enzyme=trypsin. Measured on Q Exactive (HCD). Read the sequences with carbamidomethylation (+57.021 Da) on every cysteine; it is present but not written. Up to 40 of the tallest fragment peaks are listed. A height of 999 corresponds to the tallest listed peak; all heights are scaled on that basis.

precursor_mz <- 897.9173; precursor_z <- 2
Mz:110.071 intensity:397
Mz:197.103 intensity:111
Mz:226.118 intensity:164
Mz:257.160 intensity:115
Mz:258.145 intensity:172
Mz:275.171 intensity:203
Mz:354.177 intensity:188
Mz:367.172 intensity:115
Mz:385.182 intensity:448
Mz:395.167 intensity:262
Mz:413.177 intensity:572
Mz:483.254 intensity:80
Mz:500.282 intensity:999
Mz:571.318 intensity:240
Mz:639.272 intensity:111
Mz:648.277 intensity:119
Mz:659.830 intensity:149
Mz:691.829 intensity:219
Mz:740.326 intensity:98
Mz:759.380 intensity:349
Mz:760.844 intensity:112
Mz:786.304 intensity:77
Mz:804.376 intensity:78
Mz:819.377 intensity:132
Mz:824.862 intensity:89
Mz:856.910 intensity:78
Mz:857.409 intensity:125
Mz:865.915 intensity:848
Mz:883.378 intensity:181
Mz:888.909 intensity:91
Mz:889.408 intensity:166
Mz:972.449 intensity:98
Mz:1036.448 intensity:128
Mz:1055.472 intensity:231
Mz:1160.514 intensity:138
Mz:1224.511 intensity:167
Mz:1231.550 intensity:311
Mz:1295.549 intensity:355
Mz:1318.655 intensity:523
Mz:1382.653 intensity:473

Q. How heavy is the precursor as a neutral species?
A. The value is 1793.820 Da, the product of (m/z − 1.00728) and 2.

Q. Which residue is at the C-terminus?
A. Lysine, symbol K.

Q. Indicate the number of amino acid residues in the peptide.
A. Number of residues: 16.

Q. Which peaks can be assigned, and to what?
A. 275.171 y2; 500.282 y4; 571.318 y5; 759.380 y7; 1382.653 y12; 691.829 y12++; 413.177 b4; 639.272 b6; 786.304 b7; 1036.448 b9; 1224.511 b11; 1295.549 b12; 648.277 b12++; 824.862 b15++; 257.160 y2-H2O; 258.145 y2-NH3; 483.254 y4-NH3; 1318.655 y12-CH4SO; 659.830 y12-CH4SO++; 395.167 b4-H2O; 972.449 b9-CH4SO; 1160.514 b11-CH4SO; 1231.550 b12-CH4SO; 385.182 a4; 865.915 prec-CH4SO++; 888.909 prec-H2O++; 889.408 prec-NH3++; 226.118 internal PQ; 354.177 internal PQQ; 110.071 imm(H)

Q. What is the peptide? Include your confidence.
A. TSSHPEM[+15.9949]LHGMAPQQK (0.99)

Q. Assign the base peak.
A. m/z 500.282 represents y4, namely the last 4 residues (PQQK), charge 1+.

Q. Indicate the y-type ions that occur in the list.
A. y2, y4, y5, y7 and y12.

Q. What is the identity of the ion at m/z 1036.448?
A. m/z 1036.448 is identified as b9, representing the first 9 residues (TSSHPEMLH), charge 1+.